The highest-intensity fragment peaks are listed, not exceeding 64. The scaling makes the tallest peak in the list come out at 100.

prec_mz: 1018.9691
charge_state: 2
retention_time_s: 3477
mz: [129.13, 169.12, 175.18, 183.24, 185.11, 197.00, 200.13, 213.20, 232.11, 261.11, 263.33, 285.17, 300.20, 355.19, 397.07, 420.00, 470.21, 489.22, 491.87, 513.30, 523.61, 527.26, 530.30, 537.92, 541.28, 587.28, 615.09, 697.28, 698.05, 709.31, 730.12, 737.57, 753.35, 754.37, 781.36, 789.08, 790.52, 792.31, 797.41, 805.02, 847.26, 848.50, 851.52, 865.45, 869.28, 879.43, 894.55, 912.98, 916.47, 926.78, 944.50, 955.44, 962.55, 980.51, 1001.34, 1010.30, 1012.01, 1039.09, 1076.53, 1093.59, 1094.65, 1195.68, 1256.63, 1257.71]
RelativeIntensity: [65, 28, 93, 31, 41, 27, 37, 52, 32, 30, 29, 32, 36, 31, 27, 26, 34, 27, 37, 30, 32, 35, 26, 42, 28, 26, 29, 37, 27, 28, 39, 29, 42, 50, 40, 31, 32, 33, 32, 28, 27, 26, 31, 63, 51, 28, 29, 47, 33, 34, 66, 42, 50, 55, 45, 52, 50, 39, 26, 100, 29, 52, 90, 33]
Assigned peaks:
175.18	y1
489.22	y4
737.57	y6
865.45	y7
980.51	y8
1093.59	y9
1256.63	y10
697.28	y11^2
754.37	y13^2
805.02	y14^2
962.55	y17^2
185.11	b2
300.20	b3
530.30	b5
587.28	b6
781.36	b8
944.50	b9
1076.53	y9-NH3
513.30	b5-NH3
753.35	a8
1010.30	parent-H2O^2
1094.65	y9 13C
1257.71	y10 13C
Putative peptide: LADETGGHYLDQFTNAER - 0.99
Modified residues: none; Calculated mass: 2035.9235 Da; Share of listed intensity explained: 43%; Cleavages seen: 14 of 17; Source protein: L-cysteine desulfhydrase Cds1 (cds1, A0R5I5); Measured neutral mass: 2035.924 Da; Stretches of unproven order: F13-T14, N15-E17

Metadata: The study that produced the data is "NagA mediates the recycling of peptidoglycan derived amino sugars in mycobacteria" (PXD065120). The sample was obtained from Mycolicibacterium smegmatis. Sample details: material: whole cells; medium: Middlebrook 7H9; time: mid-exponential phase (OD600 0.8); genotype: nagA deletion mutant. Protease: trypsin. MS/MS acquired on Orbitrap Fusion. Fragments were measured at unit resolution, so match them within 0.5 m/z.